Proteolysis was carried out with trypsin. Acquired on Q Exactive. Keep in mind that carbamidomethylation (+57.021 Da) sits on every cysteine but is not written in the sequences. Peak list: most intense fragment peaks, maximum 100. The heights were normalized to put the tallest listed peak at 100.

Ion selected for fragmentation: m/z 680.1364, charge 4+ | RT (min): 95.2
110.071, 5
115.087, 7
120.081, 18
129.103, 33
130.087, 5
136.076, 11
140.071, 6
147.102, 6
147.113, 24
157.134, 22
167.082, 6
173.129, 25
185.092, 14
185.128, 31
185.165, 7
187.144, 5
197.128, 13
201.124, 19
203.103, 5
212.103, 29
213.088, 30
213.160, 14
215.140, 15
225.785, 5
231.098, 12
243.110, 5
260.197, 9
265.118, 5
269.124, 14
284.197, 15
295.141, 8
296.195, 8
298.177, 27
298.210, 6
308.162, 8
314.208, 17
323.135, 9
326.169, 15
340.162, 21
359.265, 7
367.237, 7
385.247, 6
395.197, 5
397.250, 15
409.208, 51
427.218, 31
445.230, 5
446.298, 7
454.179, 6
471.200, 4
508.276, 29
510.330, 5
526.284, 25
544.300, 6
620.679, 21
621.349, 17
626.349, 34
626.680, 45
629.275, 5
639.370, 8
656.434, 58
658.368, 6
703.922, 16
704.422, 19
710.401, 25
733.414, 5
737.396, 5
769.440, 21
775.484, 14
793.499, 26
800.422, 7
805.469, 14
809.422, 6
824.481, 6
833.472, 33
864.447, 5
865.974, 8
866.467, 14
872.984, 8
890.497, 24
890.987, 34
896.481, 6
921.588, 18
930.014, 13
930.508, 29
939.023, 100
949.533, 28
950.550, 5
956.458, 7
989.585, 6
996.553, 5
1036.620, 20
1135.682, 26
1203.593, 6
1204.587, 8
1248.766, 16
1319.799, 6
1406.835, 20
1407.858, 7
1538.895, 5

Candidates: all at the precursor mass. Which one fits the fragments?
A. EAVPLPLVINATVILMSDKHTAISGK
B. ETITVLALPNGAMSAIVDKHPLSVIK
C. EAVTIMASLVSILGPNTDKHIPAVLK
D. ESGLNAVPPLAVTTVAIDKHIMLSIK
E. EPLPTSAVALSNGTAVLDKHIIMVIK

B, i.e. ETITVLALPNGAMSAIVDKHPLSVIK.

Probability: 99%
Ions assigned: 147.113 [y1] | 260.197 [y2] | 359.265 [y3] | 446.298 [y4] | 656.434 [y6] | 793.499 [y7] | 397.250 [y7²⁺] | 921.588 [y8] | 1036.620 [y9] | 1135.682 [y10] | 1248.766 [y11] | 1319.799 [y12] | 1406.835 [y13] | 703.922 [y13²⁺] | 769.440 [y14²⁺] | 833.472 [y16²⁺] | 890.497 [y17²⁺] | 939.023 [y18²⁺] | 626.349 [y18³⁺] | 231.098 [b2] | 445.230 [b4] | 544.300 [b5] | 129.103 [y1-H2O] | 130.087 [y1-NH3] | 215.140 [y4-NH3²⁺] | 775.484 [y7-H2O] | 930.014 [y18-H2O²⁺] | 930.508 [y18-NH3²⁺] | 213.088 [b2-H2O] | 326.169 [b3-H2O] | 427.218 [b4-H2O] | 526.284 [b5-H2O] | 639.370 [b6-H2O] | 710.401 [b7-H2O] | 203.103 [a2] | 157.134 [int. LA-CO] | 173.129 [int. TV-CO] | 185.128 [int. LA] | 185.165 [int. VL-CO] | 201.124 [int. TV] | 212.103 [int. PN] | 213.160 [int. VL] | 243.110 [int. NGA] | 269.124 [int. PNG] | 284.197 [int. VLA] | 296.195 [int. ITV-H2O] | 298.177 [int. PLS] | 298.210 [int. LAL] | 314.208 [int. ITV] | 340.162 [int. PNGA] | 385.247 [int. TVLA] | 471.200 [int. PNGAM] | 510.330 [int. PLSVI] | 110.071 [H immonium] | 626.680 [y18³⁺ M+1] | 704.422 [y13²⁺ M+1]